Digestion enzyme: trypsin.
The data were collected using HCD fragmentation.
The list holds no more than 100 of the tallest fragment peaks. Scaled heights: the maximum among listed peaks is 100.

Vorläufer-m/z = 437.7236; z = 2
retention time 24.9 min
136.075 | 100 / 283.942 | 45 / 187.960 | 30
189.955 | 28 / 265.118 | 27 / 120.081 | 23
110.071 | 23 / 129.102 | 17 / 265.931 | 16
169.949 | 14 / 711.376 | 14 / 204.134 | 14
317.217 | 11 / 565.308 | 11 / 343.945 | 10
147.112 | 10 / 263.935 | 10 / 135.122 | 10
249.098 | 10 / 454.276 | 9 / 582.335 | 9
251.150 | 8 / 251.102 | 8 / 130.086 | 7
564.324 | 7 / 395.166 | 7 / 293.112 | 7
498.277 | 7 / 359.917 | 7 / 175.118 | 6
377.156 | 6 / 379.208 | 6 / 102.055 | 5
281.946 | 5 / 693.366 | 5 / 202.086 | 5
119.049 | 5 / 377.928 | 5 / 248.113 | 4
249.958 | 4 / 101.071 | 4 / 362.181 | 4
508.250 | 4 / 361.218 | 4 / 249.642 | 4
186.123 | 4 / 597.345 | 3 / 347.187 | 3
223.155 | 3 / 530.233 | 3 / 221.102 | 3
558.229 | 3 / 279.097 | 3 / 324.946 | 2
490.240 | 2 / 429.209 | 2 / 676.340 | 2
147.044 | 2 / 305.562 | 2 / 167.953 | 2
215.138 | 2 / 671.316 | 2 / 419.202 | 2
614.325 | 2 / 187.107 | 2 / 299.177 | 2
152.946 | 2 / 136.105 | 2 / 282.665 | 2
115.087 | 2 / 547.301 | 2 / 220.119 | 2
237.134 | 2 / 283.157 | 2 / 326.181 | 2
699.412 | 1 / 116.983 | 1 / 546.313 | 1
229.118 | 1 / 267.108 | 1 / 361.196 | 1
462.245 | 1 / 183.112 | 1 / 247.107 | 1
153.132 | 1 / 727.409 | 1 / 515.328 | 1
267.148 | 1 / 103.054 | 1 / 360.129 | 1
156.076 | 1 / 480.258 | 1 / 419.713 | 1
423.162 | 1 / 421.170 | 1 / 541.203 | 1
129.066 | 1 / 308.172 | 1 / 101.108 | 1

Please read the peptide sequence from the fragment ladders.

The precursor's neutral mass is 873.433 Da, given m/z 437.7236 and charge 2+.

The y ladder begins at 19.018 (water plus a proton) and is read from the C-terminus:
y1 147.112: +128.094 = K
y2 204.134: +57.022 = G
y3 317.217: +113.083 = L/I
y4 454.276: +137.059 = H
y5 582.335: +128.059 = Q
y6 711.376: +129.041 = E
Difference between MH+ and the last y ion: 163.06 = Y

b-ion ladder, read starting at the N-terminus, from a single proton (1.007):
b2 293.112: +292.105 = maybe E + Y; order not shown
b3 421.170: +128.058 = Q
b4 558.229: +137.059 = H
b5 671.316: +113.087 = L/I
Gap between the last b ion and the whole peptide (MH+, less water): 185.11 = maybe G + K; order not shown

It matches YEQHLGK, which is 873.434 Da by calculation. Caveat: nothing in these steps tells L from I.

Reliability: secure, 99%
Annotation: 101.071 immonium Q, 101.108 immonium K, 102.055 immonium E, 110.071 immonium H, 129.102 y1-H2O+, 130.086 y1-NH3+, 136.075 immonium Y, 147.112 y1+, 186.123 y2-H2O+, 187.107 y2-NH3+, 204.134 y2+, 265.118 a2+, 283.157 y5-NH3++, 293.112 b2+, 308.172 internal-HLG, 317.217 y3+, 347.187 y6-H2O++, 377.156 internal-EQH-H2O, 379.208 internal-QHL, 395.166 internal-EQH, 421.170 b3+, 429.209 precursor-NH3++, 454.276 y4+, 508.250 internal-EQHL, 530.233 a4+, 541.203 b4-NH3+, 558.229 b4+, 565.308 y5-NH3+, 582.335 y5+, 671.316 b5+, 693.366 y6-H2O+, 711.376 y6+